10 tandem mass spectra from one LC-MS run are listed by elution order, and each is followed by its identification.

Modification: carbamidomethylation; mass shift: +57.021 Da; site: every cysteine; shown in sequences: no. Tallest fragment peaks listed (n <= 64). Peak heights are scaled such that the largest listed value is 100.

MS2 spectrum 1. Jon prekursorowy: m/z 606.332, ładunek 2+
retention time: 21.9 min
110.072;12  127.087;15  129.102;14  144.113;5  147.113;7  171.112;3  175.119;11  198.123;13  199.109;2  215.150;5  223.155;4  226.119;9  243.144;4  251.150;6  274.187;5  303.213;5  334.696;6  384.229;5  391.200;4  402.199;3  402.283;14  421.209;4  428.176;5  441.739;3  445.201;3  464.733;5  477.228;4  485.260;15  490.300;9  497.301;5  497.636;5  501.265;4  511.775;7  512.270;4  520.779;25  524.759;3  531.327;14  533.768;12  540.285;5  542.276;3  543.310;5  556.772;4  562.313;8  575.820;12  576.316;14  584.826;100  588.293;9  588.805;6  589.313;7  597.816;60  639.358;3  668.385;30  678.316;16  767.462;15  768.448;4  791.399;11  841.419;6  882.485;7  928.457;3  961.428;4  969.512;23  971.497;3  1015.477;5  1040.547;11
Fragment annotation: 147.113: y1, 303.213: y2, 402.283: y3, 531.327: y4, 668.385: y5, 334.696: y5++, 767.462: y6, 384.229: y6++, 882.485: y7, 441.739: y7++, 969.512: y8, 485.260: y8++, 1040.547: y9, 520.779: y9++, 243.144: b2, 445.201: b4, 129.102: y1-H2O, 511.775: y9-H2O++, 512.270: y9-NH3++, 226.119: b2-NH3, 428.176: b4-NH3, 524.759: b9-NH3++, 144.113: a1, 215.150: a2, 597.816: prec-NH3++, 110.072: imm H
Potential peptides:
1) [Carbamyl]-KASDVHEVRK, probability 99%
Elemental formula: C50H86N18O17
Share of listed intensity explained: 48%
Source protein: Pyruvate kinase PKM (PKM, P14618)
Species: Homo sapiens
Observed mass: 1210.649 Da

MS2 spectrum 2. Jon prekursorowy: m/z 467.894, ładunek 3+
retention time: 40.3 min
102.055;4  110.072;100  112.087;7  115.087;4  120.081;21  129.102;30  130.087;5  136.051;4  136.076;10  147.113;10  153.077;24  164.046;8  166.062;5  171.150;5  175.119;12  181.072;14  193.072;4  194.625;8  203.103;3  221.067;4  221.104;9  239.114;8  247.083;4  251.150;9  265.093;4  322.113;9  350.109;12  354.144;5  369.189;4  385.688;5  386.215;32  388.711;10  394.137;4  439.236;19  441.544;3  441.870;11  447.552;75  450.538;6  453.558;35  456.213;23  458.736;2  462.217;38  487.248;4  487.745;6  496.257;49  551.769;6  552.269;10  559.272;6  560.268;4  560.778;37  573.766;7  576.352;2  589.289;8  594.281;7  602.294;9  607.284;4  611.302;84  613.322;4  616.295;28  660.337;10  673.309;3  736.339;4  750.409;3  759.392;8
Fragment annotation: 175.119: y1, 386.215: y4, 388.711: y7++, 439.236: y8++, 496.257: y9++, 560.778: y10++, 611.302: y11++, 181.072: b1, 369.189: y4-NH3, 759.392: y7-NH3, 487.248: y9-H2O++, 487.745: y9-NH3++, 551.769: y10-H2O++, 552.269: y10-NH3++, 602.294: y11-H2O++, 153.077: a1, 462.217: prec-NH3+++, 102.055: imm E, 110.072: imm H, 112.087: imm R-NH3, 120.081: imm F
Potential peptides:
1) [Carbamyl]-HTENTFSRPGGR, probability 99%
Elemental formula: C57H88N22O20
Share of listed intensity explained: 55%
Source protein: Caldesmon (CALD1, Q05682)
Species: Homo sapiens
Observed mass: 1400.660 Da

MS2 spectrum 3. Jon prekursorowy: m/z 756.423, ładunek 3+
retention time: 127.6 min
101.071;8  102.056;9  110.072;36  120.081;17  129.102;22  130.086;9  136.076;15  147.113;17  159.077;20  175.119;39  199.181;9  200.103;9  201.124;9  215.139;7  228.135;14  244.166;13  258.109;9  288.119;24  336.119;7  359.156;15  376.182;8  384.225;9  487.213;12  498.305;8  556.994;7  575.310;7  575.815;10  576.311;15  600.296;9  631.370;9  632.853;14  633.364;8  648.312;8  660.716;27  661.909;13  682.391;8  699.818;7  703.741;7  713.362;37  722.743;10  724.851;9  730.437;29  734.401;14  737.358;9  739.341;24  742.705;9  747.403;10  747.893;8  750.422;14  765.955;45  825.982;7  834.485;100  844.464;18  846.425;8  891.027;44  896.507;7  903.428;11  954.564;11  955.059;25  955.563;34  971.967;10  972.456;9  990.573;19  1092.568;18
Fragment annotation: 175.119: y1, 661.909: y11++, 730.437: y12++, 765.955: y13++, 834.485: y14++, 891.027: y15++, 955.059: y16++, 990.573: y17++, 660.716: y17+++, 722.743: y19+++, 159.077: b2, 288.119: b3, 359.156: b4, 487.213: b5, 600.296: b6, 737.358: b7, 750.422: prec-H2O+++, 200.103: internal AQ, 258.109: internal GEA, 101.071: imm Q, 102.056: imm E, 110.072: imm H, 136.076: imm Y, 955.563: y16++ isotope
Potential peptides:
1) TGEAQIHAHLVRPYVGIHLR, probability 99%
Elemental formula: C102H163N33O26
Share of listed intensity explained: 55%
Source protein: GDP-fucose protein O-fucosyltransferase 1 (POFUT1, Q9H488)
Species: Homo sapiens
Observed mass: 2266.247 Da

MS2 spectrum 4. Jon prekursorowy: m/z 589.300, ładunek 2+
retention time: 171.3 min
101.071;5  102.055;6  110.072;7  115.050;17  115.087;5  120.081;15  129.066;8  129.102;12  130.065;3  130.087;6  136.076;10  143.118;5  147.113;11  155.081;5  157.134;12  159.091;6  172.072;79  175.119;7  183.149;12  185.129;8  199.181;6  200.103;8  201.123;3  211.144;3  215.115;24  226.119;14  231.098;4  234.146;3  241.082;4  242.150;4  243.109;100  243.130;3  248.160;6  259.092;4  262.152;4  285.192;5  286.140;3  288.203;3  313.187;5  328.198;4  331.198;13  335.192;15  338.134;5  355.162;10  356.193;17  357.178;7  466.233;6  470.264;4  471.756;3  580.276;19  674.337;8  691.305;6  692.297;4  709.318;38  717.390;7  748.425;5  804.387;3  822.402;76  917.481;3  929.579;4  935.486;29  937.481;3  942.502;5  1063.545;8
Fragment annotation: 147.113: y1, 248.160: y2, 335.192: y3, 466.233: y4, 580.276: y5, 709.318: y6, 355.162: y6++, 822.402: y7, 935.486: y8, 1063.545: y10, 115.050: b1, 172.072: b2, 243.109: b3, 356.193: b4, 129.102: y1-H2O, 130.087: y1-NH3, 691.305: y6-H2O, 692.297: y6-NH3, 804.387: y7-H2O, 917.481: y8-H2O, 215.115: a3, 328.198: a4, 101.071: internal GA-CO, 129.066: internal GA, 157.134: internal AI-CO, 185.129: internal AI, 242.150: internal GAI, 357.178: internal IEN, 470.264: internal IIEN, 102.055: imm E
Potential peptides:
1) [Carbamyl]-AGAIIENMSTK, probability 99%
Elemental formula: C48H84N14O18S
Share of listed intensity explained: 73%
Source protein: Protein wntless homolog (WLS, Q5T9L3)
Species: Homo sapiens
Observed mass: 1176.585 Da

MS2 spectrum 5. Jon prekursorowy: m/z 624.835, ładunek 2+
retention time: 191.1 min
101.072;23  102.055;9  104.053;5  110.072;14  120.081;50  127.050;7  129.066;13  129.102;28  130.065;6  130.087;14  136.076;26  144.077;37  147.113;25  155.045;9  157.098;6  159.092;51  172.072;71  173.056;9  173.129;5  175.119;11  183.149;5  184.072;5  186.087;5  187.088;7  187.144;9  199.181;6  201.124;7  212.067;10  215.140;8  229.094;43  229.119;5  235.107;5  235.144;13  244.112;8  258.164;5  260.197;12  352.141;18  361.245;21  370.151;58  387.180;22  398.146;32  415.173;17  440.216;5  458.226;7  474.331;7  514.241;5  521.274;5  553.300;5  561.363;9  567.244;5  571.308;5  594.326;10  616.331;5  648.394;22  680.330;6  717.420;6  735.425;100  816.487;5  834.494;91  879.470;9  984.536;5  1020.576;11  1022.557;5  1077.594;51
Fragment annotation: 147.113: y1, 260.197: y2, 361.245: y3, 474.331: y4, 561.363: y5, 648.394: y6, 735.425: y7, 834.494: y8, 1020.576: y9, 1077.594: y10, 172.072: b1, 229.094: b2, 415.173: b3, 514.241: b4, 129.102: y1-H2O, 130.087: y1-NH3, 717.420: y7-H2O, 816.487: y8-H2O, 212.067: b2-NH3, 398.146: b3-NH3, 144.077: a1, 387.180: a3, 173.129: internal SL-CO, 187.144: internal LT-CO, 201.124: internal SL, 215.140: internal LT, 101.072: imm Q, 159.092: imm W
Potential peptides:
1) [Carbamyl]-QGWVSSSLTLK, probability 99%
Elemental formula: C55H89N15O18
Share of listed intensity explained: 66%
Source protein: Basal cell adhesion molecule (BCAM, P50895)
Species: Homo sapiens
Observed mass: 1247.655 Da

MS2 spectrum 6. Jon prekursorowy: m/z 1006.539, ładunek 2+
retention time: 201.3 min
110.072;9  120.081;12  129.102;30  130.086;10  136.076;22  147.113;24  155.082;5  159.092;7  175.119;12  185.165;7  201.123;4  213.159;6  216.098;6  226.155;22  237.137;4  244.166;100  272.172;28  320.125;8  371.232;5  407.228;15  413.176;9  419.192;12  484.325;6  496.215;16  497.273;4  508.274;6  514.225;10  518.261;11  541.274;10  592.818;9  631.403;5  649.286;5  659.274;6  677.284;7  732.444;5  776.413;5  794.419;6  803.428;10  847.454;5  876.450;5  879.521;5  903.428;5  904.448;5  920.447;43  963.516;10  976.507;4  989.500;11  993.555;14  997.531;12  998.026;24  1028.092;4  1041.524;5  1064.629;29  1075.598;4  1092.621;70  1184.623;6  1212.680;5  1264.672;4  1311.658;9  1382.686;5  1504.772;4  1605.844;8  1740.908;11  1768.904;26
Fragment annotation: 147.113: y1, 244.166: y2, 407.228: y3, 508.274: y4, 920.447: y9, 484.325: b4, 631.403: b5, 732.444: b6, 879.521: b7, 993.555: b8, 1092.621: b9, 1504.772: b14, 1605.844: b15, 803.428: b15++, 1768.904: b16, 129.102: y1-H2O, 130.086: y1-NH3, 226.155: y2-H2O, 903.428: y9-NH3, 1075.598: b9-NH3, 794.419: b15-H2O++, 876.450: b16-NH3++, 1064.629: a9, 1740.908: a16, 997.531: prec-H2O++, 998.026: prec-NH3++, 155.082: internal PG, 216.098: internal NT, 413.176: internal PGSGN, 514.225: internal PGSGNT, 120.081: imm F, 136.076: imm Y
Potential peptides:
1) RTLLFTFNVPGSGNTYPK, probability 99%
Elemental formula: C93H142N24O26
Share of listed intensity explained: 69%
Source protein: PAT complex subunit CCDC47 (CCDC47, Q96A33)
Species: Homo sapiens
Observed mass: 2011.063 Da

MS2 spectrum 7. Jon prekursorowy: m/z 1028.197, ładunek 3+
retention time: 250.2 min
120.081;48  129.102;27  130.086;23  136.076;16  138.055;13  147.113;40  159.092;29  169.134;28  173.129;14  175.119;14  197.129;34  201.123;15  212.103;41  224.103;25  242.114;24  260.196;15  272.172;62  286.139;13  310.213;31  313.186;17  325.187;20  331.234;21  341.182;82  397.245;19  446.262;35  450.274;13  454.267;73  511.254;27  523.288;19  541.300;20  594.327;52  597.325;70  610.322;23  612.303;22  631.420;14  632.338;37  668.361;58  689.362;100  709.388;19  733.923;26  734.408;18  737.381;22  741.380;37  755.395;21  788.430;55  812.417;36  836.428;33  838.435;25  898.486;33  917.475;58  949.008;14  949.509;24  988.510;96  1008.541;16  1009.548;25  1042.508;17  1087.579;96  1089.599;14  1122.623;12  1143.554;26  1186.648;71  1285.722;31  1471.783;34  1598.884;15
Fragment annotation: 147.113: y1, 260.196: y2, 331.234: y3, 446.262: y4, 632.338: y5, 689.362: y6, 788.430: y7, 917.475: y8, 988.510: y9, 1087.579: y10, 1186.648: y11, 1285.722: y12, 1471.783: y14, 898.486: y17++, 949.008: y18++, 242.114: b2, 341.182: b3, 454.267: b4, 541.300: b5, 741.380: b7, 812.417: b8, 129.102: y1-H2O, 130.086: y1-NH3, 224.103: b2-H2O, 523.288: b5-H2O, 594.327: b6-H2O, 313.186: a3, 169.134: internal PV-CO, 173.129: internal LS-CO, 197.129: internal PV, 201.123: internal LS, 212.103: internal PN, 286.139: internal GEV, 310.213: internal PVL, 325.187: internal PNL, 397.245: internal PVLS, 511.254: internal PNLGE, 597.325: internal PVLSAE, 610.322: internal PNLGEV, 159.092: imm W, 949.509: y18++ isotope
Potential peptides:
1) [Carbamyl]-TPVLSAEASTGETPNLGEVVVAEVGWDALK, probability 99%
Elemental formula: C135H216N34O48
Share of listed intensity explained: 74%
Source protein: Tenascin (TNC, P24821)
Species: Homo sapiens
Observed mass: 3081.569 Da

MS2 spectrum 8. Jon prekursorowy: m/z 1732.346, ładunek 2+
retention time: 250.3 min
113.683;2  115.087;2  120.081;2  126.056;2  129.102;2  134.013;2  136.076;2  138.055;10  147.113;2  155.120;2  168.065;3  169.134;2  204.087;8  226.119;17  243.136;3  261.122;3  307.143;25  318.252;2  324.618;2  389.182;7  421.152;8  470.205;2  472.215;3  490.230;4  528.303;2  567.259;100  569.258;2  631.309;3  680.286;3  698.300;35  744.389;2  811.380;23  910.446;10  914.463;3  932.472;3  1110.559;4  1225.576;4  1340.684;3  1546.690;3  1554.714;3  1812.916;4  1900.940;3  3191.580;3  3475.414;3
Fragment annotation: 147.113: y1, 307.143: y2, 470.205: y3, 567.259: y4, 698.300: y5, 811.380: y6, 910.446: y7, 1110.559: y9, 1225.576: y10, 1812.916: y15, 1554.714: y27++, 243.136: b2, 744.389: b6, 932.472: b8, 129.102: y1-H2O, 914.463: b8-H2O, 1546.690: b14-H2O, 226.119: internal PQ, 261.122: internal PY, 389.182: internal PQY, 421.152: internal PYC, 490.230: internal PQYT, 136.076: imm Y
Potential peptides:
1) LELPQYTSSDSDVESPYTLIDSLVLMPYCK, probability 90%
Elemental formula: C154H239N33O53S2
Share of listed intensity explained: 81%
Source protein: Laminin subunit beta-1 (LAMB1, P07942)
Species: Homo sapiens
Observed mass: 3462.677 Da

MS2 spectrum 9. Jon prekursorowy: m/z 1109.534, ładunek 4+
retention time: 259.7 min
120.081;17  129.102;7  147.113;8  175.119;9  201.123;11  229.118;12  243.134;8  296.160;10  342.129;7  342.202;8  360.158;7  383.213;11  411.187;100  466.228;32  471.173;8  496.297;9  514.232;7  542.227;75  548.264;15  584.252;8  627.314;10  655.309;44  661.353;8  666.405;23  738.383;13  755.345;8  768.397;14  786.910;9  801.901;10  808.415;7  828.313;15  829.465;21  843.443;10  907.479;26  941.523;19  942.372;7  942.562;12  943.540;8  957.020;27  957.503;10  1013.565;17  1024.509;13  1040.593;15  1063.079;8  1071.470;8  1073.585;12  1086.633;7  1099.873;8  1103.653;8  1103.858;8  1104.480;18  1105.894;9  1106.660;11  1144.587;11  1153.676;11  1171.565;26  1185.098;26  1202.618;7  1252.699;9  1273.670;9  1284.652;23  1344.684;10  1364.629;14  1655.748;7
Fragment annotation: 175.119: y1, 383.213: y3, 496.297: y4, 666.405: y6, 829.465: y7, 942.562: y8, 1073.585: y9, 1202.618: y10, 1273.670: y11, 1344.684: y12, 1185.098: y21++, 296.160: b3, 411.187: b4, 542.227: b5, 655.309: b6, 768.397: b7, 514.232: a5, 627.314: a6, 201.123: internal LD-CO, 229.118: internal LD, 243.134: internal LE, 342.129: internal EPD, 342.202: internal ILD, 360.158: internal LDM, 471.173: internal EPDE, 584.252: internal PDEEL
Potential peptides:
1) [Gln->pyro-Glu]-QALDMILDLEPDEELEDNPNQSDLIEQAAEMLYGLIHAR, probability 90%
Elemental formula: C191H300N48O69S2
Share of listed intensity explained: 50%
Source protein: Casein kinase II subunit beta (CSNK2B, P67870)
Species: Homo sapiens
Observed mass: 4434.107 Da

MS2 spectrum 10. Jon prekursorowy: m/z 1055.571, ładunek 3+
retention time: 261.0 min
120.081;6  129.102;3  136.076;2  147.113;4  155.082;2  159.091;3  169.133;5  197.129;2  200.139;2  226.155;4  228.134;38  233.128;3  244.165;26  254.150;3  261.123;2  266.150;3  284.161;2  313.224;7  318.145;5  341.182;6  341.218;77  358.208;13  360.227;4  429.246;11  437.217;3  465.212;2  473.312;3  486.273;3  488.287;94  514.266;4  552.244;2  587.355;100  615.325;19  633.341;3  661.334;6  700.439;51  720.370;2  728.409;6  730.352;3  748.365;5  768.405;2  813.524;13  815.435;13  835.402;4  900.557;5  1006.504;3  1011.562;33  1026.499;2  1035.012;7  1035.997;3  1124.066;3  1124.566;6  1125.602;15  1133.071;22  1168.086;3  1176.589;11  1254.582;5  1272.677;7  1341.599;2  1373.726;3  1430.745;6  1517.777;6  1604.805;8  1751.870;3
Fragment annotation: 147.113: y1, 244.165: y2, 358.208: y3, 429.246: y4, 615.325: y5, 728.409: y6, 815.435: y7, 1011.562: y9, 1125.602: y10, 1272.677: y11, 1373.726: y12, 1430.745: y13, 1517.777: y14, 1604.805: y15, 1751.870: y16, 1006.504: y18++, 1035.012: y19++, 1133.071: y21++, 1176.589: y22++, 228.134: b2, 341.218: b3, 488.287: b4, 587.355: b5, 700.439: b6, 813.524: b7, 900.557: b8, 129.102: y1-H2O, 226.155: y2-H2O, 341.182: y3-NH3, 1026.499: y19-NH3++, 1124.066: y21-H2O++, 1124.566: y21-NH3++, 200.139: a2, 313.224: a3, 155.082: internal GP, 169.133: internal PV-CO, 197.129: internal PV, 233.128: internal PY-CO, 254.150: internal PVG, 261.123: internal PY, 266.150: internal SPV-H2O, 284.161: internal SPV, 318.145: internal GPY, 360.227: internal LFV, 465.212: internal GPYF, 473.312: internal LLFV, 486.273: internal VSLW, 514.266: internal PVGPY, 661.334: internal PVGPYF, 120.081: imm F, 136.076: imm Y, 159.091: imm W
Potential peptides:
1) [Carbamyl]-ALLFVLLSPVGPYFSSGTFNPVSLWANPK, probability 99%
Elemental formula: C153H226N34O39
Share of listed intensity explained: 95%
Source protein: Branched-chain-amino-acid aminotransferase, cytosolic (BCAT1, P54687)
Species: Homo sapiens
Observed mass: 3163.691 Da

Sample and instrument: The sample derives from Homo sapiens. Conditions of this sample: material: cell line; strain: KURAMOCHI. The proteins were cleaved with trypsin. Fragmentation = HCD.